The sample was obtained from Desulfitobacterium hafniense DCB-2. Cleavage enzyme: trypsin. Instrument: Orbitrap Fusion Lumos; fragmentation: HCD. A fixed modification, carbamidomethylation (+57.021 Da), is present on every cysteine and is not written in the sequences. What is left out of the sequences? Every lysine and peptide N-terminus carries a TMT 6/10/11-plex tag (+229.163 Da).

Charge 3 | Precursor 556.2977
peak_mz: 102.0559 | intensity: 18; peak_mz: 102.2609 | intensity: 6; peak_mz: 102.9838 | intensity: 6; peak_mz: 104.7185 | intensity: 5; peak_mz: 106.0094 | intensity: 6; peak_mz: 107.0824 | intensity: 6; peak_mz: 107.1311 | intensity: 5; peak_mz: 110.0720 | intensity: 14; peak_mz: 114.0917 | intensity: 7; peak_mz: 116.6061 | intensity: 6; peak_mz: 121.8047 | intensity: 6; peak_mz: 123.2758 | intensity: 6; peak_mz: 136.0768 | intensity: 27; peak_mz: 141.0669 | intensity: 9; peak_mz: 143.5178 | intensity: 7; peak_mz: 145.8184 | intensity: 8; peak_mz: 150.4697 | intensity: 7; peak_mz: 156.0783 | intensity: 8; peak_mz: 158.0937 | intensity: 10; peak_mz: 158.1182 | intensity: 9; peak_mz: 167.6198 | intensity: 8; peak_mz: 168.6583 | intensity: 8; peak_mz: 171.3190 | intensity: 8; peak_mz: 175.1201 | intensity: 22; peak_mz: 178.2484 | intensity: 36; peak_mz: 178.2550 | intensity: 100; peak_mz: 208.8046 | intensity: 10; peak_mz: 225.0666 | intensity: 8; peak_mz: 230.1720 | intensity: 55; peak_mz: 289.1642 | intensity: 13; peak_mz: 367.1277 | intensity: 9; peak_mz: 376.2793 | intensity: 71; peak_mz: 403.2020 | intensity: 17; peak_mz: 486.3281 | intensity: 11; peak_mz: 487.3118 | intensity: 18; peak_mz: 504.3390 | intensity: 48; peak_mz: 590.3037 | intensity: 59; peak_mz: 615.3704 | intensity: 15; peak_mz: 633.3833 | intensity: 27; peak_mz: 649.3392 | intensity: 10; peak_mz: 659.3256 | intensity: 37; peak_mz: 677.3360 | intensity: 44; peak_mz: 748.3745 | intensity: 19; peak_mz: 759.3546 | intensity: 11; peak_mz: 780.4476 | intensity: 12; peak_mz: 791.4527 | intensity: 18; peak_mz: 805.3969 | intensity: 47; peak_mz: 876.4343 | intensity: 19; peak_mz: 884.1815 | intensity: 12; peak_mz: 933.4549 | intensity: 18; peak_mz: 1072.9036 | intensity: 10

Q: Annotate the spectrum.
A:
y1: 376.28
b4: 590.30
whole tag: 230.17
y2: 504.34
b7: 805.40
b5: 677.34
b5-H2O: 659.33
y3: 633.38
b6: 748.37
b8: 876.43
y5: 791.45
Imm-E: 102.06
b9: 933.45
y2-NH3: 487.31
y3-H2O: 615.37
y2-H2O: 486.33
a5: 649.34

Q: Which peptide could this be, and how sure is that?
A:
- ASSDSAGAGTEQK [99%]

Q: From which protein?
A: TRAP dicarboxylate transporter, DctP subunit (Dhaf_4633, B8FXN3), residues 28 to 40.

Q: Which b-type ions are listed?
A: b4, b5, b6, b7, b8 and b9.